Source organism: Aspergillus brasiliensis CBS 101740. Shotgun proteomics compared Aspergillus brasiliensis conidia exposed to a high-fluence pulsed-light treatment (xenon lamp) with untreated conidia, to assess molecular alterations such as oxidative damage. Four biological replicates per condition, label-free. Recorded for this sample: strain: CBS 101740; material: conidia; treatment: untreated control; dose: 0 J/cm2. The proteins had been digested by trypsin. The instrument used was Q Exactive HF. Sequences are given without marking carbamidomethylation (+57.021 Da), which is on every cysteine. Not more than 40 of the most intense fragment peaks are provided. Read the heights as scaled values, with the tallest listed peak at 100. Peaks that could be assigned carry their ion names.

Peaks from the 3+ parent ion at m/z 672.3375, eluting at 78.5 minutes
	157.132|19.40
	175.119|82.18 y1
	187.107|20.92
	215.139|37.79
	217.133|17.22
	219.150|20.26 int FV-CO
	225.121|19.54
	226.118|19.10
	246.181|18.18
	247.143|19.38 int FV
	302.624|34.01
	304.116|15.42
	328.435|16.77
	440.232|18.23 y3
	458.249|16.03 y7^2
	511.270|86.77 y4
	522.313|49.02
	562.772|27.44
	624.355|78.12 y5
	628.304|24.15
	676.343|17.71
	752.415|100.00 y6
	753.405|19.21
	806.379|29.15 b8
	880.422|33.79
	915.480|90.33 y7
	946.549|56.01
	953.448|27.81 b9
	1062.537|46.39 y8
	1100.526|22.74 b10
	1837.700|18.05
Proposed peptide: GAKDFVGMFFYQIAQHR (high)
Mods: none
Molecular formula: C94H135N25O23S
Calculated monoisotopic mass: 2013.9883 Da
Bonds covered: 8 of 16
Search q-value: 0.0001
Source protein: Catalase (ASPBRDRAFT_130627, A0A1L9UD77)
Position in protein: 717-733
Taxon: Aspergillus brasiliensis
Measured neutral mass: 2013.991 Da